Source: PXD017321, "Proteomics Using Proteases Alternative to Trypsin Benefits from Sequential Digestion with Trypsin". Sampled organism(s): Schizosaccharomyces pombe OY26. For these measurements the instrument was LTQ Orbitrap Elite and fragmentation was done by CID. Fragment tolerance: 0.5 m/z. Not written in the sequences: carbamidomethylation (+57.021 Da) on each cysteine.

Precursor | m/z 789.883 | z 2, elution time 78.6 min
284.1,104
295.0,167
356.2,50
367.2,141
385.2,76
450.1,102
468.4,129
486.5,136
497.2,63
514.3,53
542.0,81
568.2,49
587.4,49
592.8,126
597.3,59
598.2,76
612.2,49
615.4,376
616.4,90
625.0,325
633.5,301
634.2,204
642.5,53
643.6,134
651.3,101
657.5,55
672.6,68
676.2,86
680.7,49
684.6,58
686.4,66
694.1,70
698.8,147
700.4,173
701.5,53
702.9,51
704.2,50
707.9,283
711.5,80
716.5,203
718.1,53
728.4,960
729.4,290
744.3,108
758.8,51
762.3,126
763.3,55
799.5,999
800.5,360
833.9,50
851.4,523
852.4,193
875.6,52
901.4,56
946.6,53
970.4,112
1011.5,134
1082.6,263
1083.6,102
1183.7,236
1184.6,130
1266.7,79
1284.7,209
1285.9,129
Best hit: AGARAGMIAPDATTFE
Conf.: very high
Mods: none; Elemental formula: C67H107N19O23S; Calculated mass: 1577.7508 Da; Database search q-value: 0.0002; Species: Schizosaccharomyces pombe; Observed mass: 1577.751 Da
Interpreted peaks: 295.0 -> y2+, 497.2 -> y4+, 568.2 -> y5+, 851.4 -> y8+, 356.2 -> b4+, 615.4 -> b7+, 728.4 -> b8+, 799.5 -> b9+, 1011.5 -> b11+, 1082.6 -> b12+, 542.0 -> b12++, 1183.7 -> b13+, 1284.7 -> b14+, 716.5 -> b15++, 762.3 -> y7-H2O+, 946.6 -> y9-H2O+, 597.3 -> b7-H2O+, 598.2 -> b7-NH3+, 711.5 -> b8-NH3+, 1266.7 -> b14-H2O+, 587.4 -> a7+, 700.4 -> a8+, 616.4 -> b7+ isotope, 729.4 -> b8+ isotope, 800.5 -> b9+ isotope, 852.4 -> y8+ isotope, 1083.6 -> b12+ isotope, 1184.6 -> b13+ isotope, 1285.9 -> b14+ isotope